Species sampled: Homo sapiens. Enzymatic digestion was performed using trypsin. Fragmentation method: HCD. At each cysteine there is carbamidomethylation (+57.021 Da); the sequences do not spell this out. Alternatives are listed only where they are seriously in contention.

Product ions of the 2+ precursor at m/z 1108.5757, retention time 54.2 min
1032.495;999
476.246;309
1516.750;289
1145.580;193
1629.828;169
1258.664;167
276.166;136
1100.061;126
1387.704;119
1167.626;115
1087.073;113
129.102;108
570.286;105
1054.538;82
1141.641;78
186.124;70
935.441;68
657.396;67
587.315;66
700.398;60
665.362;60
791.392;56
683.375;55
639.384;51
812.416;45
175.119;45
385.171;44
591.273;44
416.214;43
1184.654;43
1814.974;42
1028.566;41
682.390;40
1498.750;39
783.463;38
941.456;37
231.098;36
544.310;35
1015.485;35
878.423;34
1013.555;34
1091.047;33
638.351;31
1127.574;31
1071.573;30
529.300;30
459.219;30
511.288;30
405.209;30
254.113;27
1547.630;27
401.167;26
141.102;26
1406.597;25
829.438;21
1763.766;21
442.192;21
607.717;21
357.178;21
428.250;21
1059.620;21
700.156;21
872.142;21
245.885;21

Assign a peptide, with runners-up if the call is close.
[Carbamyl]-KTEGKIEELLPGSSIDAETR
Estimated probability: 99%
Also possible: none in contention

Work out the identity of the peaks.
1032.495 (y10), 476.246 (y4), 1516.750 (y14), 1145.580 (y11), 1629.828 (y15), 1258.664 (y12), 276.166 (y2), 1100.061 (p-NH3++), 1387.704 (y13), 1167.626 (b10-NH3), 570.286 (b5-NH3), 1054.538 (b9-NH3), 186.124 (internal GK), 935.441 (y9), 587.315 (b5), 700.398 (b6), 791.392 (y7), 683.375 (b6-NH3), 812.416 (b7-NH3), 175.119 (y1), 385.171 (b3-NH3), 591.273 (y5), 416.214 (internal TEGK), 1184.654 (b10), 682.390 (b6-H2O), 1498.750 (y14-H2O), 941.456 (b8-NH3), 231.098 (internal TE), 878.423 (y8), 1127.574 (y11-H2O), 1071.573 (b9), 459.219 (b4), 405.209 (y3), 829.438 (b7), 442.192 (b4-NH3), 428.250 (internal EGKI)

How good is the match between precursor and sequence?
The m/z calculates to 1108.5739, so the error is +1.6 ppm.

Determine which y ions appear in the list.
y1, y2, y3, y4, y5, y7, y8, y9, y10, y11, y12, y13, y14 and y15.

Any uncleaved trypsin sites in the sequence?
missed=2; after K1 and K5.